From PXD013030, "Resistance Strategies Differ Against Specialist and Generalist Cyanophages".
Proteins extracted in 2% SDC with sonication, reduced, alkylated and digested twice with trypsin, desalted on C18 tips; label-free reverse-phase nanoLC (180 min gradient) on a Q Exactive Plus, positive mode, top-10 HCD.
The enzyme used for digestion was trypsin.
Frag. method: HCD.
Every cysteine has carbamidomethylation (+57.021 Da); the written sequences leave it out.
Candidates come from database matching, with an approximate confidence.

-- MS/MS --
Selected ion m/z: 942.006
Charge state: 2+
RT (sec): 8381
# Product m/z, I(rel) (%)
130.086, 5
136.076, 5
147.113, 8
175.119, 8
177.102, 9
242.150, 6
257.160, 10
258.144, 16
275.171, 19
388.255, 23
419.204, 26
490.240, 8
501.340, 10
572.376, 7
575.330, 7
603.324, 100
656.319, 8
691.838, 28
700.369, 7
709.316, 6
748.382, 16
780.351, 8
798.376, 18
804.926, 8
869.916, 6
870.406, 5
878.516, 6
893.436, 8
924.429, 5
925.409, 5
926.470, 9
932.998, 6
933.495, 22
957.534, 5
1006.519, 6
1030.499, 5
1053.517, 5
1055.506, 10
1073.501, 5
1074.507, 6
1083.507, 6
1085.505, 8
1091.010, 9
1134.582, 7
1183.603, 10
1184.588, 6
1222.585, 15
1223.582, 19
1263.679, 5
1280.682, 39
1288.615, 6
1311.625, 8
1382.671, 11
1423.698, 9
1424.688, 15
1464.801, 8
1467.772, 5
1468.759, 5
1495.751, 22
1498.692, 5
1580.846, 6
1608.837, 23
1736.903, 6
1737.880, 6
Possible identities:
  RFDALPPEEQQALLQK 0.99
Matched intensity: 66% | Backbone bonds with an ion: 10 of 15
Fragment annotation:
- 130.09: y1-NH3
- 147.11: y1
- 242.15: LQ internal
- 257.16: y2-H2O
- 258.14: y2-NH3
- 275.17: y2
- 388.26: y3
- 419.20: b3
- 490.24: b4
- 501.34: y4
- 572.38: y5
- 575.33: a5
- 603.32: b5
- 656.32: b11(2+)
- 691.84: b12(2+)
- 709.32: PPEEQQ internal
- 748.38: b13(2+)
- 804.93: b14(2+)
- 926.47: b8
- 933.00: precursor-H2O(2+)
- 933.50: precursor-NH3(2+)
- 957.53: y8
- 1055.51: b9
- 1280.68: y11
- 1311.63: b11
- 1382.67: b12
- 1464.80: y13
- 1495.75: b13
- 1580.85: a14
- 1608.84: b14
- 1736.90: b15